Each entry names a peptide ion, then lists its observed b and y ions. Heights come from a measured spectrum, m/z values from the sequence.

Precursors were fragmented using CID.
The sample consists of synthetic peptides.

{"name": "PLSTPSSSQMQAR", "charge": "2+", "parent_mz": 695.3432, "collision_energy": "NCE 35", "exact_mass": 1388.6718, "ions": [[1292.6263,200,"y(12)"],[1215.5674,100,"b(12)"],[1179.5422,3401,"y(11)"],[1144.5303,300,"b(11)"],[1092.5103,1200,"y(10)"],[991.4626,10000,"y(9)"],[894.4098,500,"y(8)"],[807.3777,500,"y(7)"],[720.3458,500,"y(6)"],[646.8168,200,"y(12)^2+"],[633.3137,500,"y(5)"],[590.2748,200,"y(11)^2+"],[583.3086,100,"b(6)"],[546.7587,500,"y(10)^2+"],[505.2551,400,"y(4)"],[496.2766,1400,"b(5)"],[399.2238,900,"b(4)"],[374.2146,200,"y(3)"],[298.1761,400,"b(3)"],[246.1561,100,"y(2)"],[211.1441,500,"b(2)"]]}

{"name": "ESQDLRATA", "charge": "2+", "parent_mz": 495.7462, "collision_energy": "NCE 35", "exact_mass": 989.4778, "ions": [[800.3897,755,"b(7)"],[774.4105,944,"y(7)"],[729.3526,755,"b(6)"],[646.3519,3020,"y(6)"],[573.2515,755,"b(5)"],[531.3250,2642,"y(5)"],[460.1674,1698,"b(4)"],[451.2223,7168,"b(8)^2+"],[431.2249,755,"y(8)^2+"],[418.2408,10000,"y(4)"],[387.7089,1321,"y(7)^2+"],[365.1799,189,"b(6)^2+"],[266.1661,189,"y(5)^2+"],[262.1397,944,"y(3)"],[217.0819,189,"b(2)"],[191.1026,1321,"y(2)"]]}

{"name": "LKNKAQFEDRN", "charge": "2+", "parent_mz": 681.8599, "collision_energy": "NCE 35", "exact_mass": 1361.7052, "ions": [[1230.6589,1000,"b(10)"],[1121.5334,3201,"y(9)"],[1074.5579,2800,"b(9)"],[1007.4905,2100,"y(8)"],[959.5309,1600,"b(8)"],[879.3955,7700,"y(7)"],[830.4883,900,"b(7)"],[808.3584,1801,"y(6)"],[625.3178,6802,"y(10)^2+"],[615.8331,10000,"b(10)^2+"],[561.2703,5298,"y(9)^2+"],[555.3613,900,"b(5)"],[537.7825,1801,"b(9)^2+"],[533.2314,2000,"y(4)"],[504.2489,1000,"y(8)^2+"],[484.3242,1700,"b(4)"],[415.7478,400,"b(7)^2+"],[404.1888,4199,"y(3)"],[356.2292,900,"b(3)"],[340.6536,300,"y(5)^2+"],[289.1619,1700,"y(2)"],[278.1843,400,"b(5)^2+"],[242.1863,200,"b(2)"]]}